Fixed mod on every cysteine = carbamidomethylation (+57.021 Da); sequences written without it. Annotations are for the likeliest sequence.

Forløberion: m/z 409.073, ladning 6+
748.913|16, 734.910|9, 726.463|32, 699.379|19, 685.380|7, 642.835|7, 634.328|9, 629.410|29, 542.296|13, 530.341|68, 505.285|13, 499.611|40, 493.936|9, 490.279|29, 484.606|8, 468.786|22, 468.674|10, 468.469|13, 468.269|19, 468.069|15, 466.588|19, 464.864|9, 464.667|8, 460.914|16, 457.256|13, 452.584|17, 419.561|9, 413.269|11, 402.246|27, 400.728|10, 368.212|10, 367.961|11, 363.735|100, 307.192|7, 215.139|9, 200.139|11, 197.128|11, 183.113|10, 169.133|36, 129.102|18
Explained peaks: 402.25 = y4, 530.34 = y5, 629.41 = y6, 726.46 = y7, 363.74 = y7^2, 413.27 = y8^2, 699.38 = b11^2, 466.59 = b11^3, 748.91 = b12^2, 499.61 = b12^3, 542.30 = b13^3, 468.79 = y9-NH3^2, 215.14 = a2, 169.13 = internal-VP-CO, 197.13 = internal-VP
Candidates, best first:
1) LEEERRKKEQAVQVPVKGRGL 90%
Molecular formula: C105H185N35O32; Calculated monoisotopic mass: 2448.3925 Da; Explained intensity: 60%; Bonds covered: 7 of 20; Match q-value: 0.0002; Neutral mass: 2448.394 Da; Order taken from the database: L1-A11, G18-L21

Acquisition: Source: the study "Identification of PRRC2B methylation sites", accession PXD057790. The origin of the sample is Homo sapiens. Experimental condition: strain: HEK 293T; extract: chymotrypsin digest. Protein cleavage by chymotrypsin. These are HCD spectra acquired on Q Exactive.